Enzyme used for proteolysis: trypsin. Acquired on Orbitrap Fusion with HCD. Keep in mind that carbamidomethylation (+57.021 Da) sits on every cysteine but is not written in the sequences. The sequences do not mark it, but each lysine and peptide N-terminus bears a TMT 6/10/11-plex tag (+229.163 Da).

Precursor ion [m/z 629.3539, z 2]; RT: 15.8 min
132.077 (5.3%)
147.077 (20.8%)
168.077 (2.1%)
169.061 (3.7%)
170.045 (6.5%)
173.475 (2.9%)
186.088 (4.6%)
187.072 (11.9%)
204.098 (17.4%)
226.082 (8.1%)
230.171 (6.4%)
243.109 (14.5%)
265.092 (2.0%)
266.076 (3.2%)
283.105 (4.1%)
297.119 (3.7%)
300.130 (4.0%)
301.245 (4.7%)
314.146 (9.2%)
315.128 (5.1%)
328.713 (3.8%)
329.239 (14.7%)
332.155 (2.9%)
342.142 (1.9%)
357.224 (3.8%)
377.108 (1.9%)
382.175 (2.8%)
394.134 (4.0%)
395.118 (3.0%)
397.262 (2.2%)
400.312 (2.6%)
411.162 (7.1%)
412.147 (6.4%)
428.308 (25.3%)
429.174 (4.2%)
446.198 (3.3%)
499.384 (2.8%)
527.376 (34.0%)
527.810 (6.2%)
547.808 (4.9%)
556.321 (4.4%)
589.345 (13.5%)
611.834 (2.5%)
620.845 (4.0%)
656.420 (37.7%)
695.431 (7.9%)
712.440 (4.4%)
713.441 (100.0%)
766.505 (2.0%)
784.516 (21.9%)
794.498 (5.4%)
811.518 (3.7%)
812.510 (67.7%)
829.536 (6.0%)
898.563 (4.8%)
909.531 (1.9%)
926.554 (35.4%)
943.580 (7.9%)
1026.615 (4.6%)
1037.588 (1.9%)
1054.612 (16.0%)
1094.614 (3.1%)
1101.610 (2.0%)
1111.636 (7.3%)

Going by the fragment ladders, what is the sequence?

The neutral mass calculated from the precursor m/z 629.3539 and charge 2+ is 1256.693 Da.

From the C-terminus, the y series, with water plus one proton (19.018) as its origin:
y1 147.077: +128.059 = Q
y2 204.098: +57.021 = G
y3 332.155: +128.057 = Q
y4 446.198: +114.043 = N
The last y ion falls 811.50 short of MH+, which corresponds to a gap that this step does not resolve

Reading from the N-terminal end, the b series starts at a proton (1.007):
b1 329.239: +328.232 = V with the terminal +229.16
b2 428.308: +99.069 = V
b3 527.376: +99.068 = V
b4 656.420: +129.044 = E
b5 713.441: +57.021 = G
b6 812.510: +99.069 = V
b7 926.554: +114.044 = N
b8 1054.612: +128.058 = Q
b9 1111.636: +57.024 = G
Step from the final b ion to the whole peptide (MH+ - H2O): 128.05 = Q

The peptide comes out as VVVEGVNQGQ, calculated mass 1256.693 Da.

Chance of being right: 99%
What each peak is:
* 147.08 = y1
* 186.09 = y2-H2O
* 187.07 = y2-NH3
* 204.10 = y2
* 230.17 = whole tag
* 243.11 = internal-NQ
* 300.13 = internal-NQG
* 301.25 = a1
* 314.15 = y3-H2O
* 315.13 = y3-NH3
* 329.24 = b1
* 332.16 = y3
* 400.31 = a2
* 428.31 = b2
* 429.17 = y4-NH3
* 446.20 = y4
* 499.38 = a3
* 527.38 = b3
* 620.85 = precursor-NH3++
* 656.42 = b4
* 695.43 = b5-H2O
* 713.44 = b5
* 784.52 = a6
* 794.50 = b6-H2O
* 812.51 = b6
* 898.56 = a7
* 909.53 = b7-NH3
* 926.55 = b7
* 1026.62 = a8
* 1037.59 = b8-NH3
* 1054.61 = b8
* 1094.61 = b9-NH3
* 1111.64 = b9